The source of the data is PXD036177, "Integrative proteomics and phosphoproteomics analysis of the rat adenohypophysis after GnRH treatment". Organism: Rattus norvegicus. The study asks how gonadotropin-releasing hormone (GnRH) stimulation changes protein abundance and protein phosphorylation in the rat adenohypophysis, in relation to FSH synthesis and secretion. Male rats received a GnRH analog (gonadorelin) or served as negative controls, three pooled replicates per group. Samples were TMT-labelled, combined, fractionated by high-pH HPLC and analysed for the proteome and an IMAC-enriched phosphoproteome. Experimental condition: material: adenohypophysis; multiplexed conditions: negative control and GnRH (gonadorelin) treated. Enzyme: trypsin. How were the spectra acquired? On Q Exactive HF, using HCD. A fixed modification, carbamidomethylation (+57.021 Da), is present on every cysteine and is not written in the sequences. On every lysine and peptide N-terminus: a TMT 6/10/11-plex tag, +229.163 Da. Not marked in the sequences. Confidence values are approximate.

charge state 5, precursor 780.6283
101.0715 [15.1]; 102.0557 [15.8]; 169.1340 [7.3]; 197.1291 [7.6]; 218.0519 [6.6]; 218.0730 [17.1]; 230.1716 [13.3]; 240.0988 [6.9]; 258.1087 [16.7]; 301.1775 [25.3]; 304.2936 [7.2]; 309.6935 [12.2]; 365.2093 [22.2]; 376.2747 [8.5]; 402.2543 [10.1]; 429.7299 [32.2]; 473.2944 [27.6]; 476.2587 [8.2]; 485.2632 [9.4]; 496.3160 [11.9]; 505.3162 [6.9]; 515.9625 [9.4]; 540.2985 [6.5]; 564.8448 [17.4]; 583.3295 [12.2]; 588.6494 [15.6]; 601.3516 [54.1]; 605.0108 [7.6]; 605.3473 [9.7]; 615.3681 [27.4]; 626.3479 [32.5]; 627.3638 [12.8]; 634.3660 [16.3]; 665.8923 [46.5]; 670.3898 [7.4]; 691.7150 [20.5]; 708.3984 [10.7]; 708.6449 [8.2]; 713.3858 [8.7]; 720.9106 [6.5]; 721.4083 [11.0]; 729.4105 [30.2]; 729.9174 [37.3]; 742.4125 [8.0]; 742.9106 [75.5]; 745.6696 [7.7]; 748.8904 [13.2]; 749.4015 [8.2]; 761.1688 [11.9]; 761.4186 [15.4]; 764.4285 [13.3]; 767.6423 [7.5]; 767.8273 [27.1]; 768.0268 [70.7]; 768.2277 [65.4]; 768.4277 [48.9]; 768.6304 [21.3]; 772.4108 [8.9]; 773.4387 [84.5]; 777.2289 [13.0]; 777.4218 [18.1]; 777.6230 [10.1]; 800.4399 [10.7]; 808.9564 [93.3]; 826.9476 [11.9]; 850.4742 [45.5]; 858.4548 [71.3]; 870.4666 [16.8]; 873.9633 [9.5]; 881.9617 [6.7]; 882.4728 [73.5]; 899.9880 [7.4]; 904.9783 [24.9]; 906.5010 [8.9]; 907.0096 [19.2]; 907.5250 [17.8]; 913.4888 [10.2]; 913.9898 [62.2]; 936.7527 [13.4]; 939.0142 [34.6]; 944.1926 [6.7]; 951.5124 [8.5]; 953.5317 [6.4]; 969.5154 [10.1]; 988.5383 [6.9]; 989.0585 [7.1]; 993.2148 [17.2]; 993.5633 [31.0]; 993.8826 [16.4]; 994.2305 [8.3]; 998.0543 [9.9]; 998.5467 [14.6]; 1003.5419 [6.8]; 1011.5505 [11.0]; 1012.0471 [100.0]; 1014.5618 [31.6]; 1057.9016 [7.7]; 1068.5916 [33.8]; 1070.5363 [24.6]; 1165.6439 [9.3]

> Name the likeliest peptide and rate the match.
ATAQQEPDGKPASSPVIM(+15.99)ASQTTHKEEK
Chance of being right: 99%

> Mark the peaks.
imm(Q) at 101.0715, imm(E) at 102.0557, int PV-CO at 169.1340, int PV at 197.1291, tag ion at 230.1716, int QE-H2O at 240.0988, int QE at 258.1087, y1 at 376.2747, b2 at 402.2543, b3 at 473.2944, y4++ at 496.3160, y2 at 505.3162, y9+++ at 515.9625, y5++ at 564.8448, y11+++ at 588.6494, b4 at 601.3516, y6++ at 615.3681, y12+++ at 626.3479, int PDGK at 627.3638, y3 at 634.3660, y7++ at 665.8923, y14+++ at 691.7150, y8-H2O++ at 720.9106, y8-NH3++ at 721.4083, b5 at 729.4105, y8++ at 729.9174, b10++ at 742.9106, y9-H2O++ at 764.4285, parent-CH4SO^5 at 767.8273, parent-CH4SO^5 isotope at 768.0268, parent-CH4SO^5 2nd isotope at 768.2277, parent-CH4SO^5 3rd isotope at 768.4277, y9++ at 773.4387, parent-NH3^5 at 777.2289, y10-NH3++ at 800.4399, y10++ at 808.9564, b12++ at 826.9476, y11-CH4SO++ at 850.4742, b6 at 858.4548, b13++ at 870.4666, y11-NH3++ at 873.9633, y11++ at 882.4728, b14-H2O++ at 904.9783, b14++ at 913.9898, y12++ at 939.0142, y13++ at 988.5383, b16-NH3++ at 1003.5419, b16++ at 1012.0471, y22+++ at 1014.5618, b17++ at 1068.5916, b8 at 1070.5363

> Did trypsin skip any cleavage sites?
1; cleavage was missed after K25.

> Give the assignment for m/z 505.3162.
The annotation at m/z 505.3162 is y2, which stands for the last 2 residues (EK), charge 1+.